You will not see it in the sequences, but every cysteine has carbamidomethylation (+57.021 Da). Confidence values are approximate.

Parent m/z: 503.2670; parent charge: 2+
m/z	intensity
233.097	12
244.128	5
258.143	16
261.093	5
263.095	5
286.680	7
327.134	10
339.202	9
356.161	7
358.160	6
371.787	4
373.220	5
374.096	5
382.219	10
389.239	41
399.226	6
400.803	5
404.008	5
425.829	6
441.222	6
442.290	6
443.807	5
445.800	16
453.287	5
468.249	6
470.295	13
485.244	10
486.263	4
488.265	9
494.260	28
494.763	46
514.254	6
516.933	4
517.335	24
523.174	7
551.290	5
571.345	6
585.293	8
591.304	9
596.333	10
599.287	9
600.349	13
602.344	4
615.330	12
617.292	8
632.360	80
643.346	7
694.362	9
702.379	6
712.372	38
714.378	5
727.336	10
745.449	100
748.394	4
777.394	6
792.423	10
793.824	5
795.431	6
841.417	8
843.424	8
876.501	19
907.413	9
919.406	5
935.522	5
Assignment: EMIDKLEK (99%)
Modified residues: none; Calculated mass: 1004.5212 Da; Mass error: -1.8 ppm; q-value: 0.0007; Source protein: Uncharacterized protein (SAMN05444388_110131, A0A1M5STL3); Protein positions: 106-113; Precursor neutral mass: 1004.519 Da; Order not fixed by the main ion series: L6-K8
Peak identities:
389.24 → y3
517.34 → y4
632.36 → y5
745.45 → y6
373.22 → y6^2
876.50 → y7
261.09 → b2
617.29 → b5
258.14 → y2-18
615.33 → y5-17
356.16 → b3-18
599.29 → b5-18
712.37 → b6-18
841.42 → b7-18
233.10 → a2
494.26 → p-18^2
494.76 → p-17^2
244.13 → int(DK)
470.30 → int(IDKL)

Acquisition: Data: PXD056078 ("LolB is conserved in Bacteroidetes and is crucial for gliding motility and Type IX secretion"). The sample was taken from Flavobacterium johnsoniae. The peptides result from digestion with trypsin. Instrument for these spectra: timsTOF Pro.